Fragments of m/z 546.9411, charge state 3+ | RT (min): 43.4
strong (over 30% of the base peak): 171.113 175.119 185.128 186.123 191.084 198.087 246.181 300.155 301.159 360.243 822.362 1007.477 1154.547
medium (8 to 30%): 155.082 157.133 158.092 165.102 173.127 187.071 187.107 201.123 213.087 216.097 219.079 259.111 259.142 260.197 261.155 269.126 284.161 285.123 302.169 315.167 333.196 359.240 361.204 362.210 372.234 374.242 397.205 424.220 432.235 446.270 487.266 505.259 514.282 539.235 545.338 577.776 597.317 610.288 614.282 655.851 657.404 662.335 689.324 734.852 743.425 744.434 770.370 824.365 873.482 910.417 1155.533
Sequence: VAGSAVFGKPDADGGYK (very strong, 99%)
Modifications: none
Formula: C73H111N19O24
Intensity explained: 27%
Bonds covered: 8 of 16
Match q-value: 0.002
Source protein: Ribulose-phosphate 3-epimerase (cbbE2, Q1LIH8)
Position in protein: 235-251
Protein's organism: Cupriavidus metallidurans
Peptide ends: one end was not made by the enzyme
Residues the ladder does not order: G3-S4, A5-V6, G8-K9, P10-D11, A12-D13, G14-K17
Fragment annotation:
424.220	y4
610.288	y6
822.362	y8
1007.477	y10
1154.547	y11
577.776	y11++
734.852	y15++
770.370	y16++
171.113	b2
315.167	b4
198.087	int. AGS-H2O
216.097	int. AGS

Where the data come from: The sample under study is from Cupriavidus metallidurans CH34. The proteins had been digested by trypsin. Spectra were acquired by HCD fragmentation; the instrument was Orbitrap Exploris 480.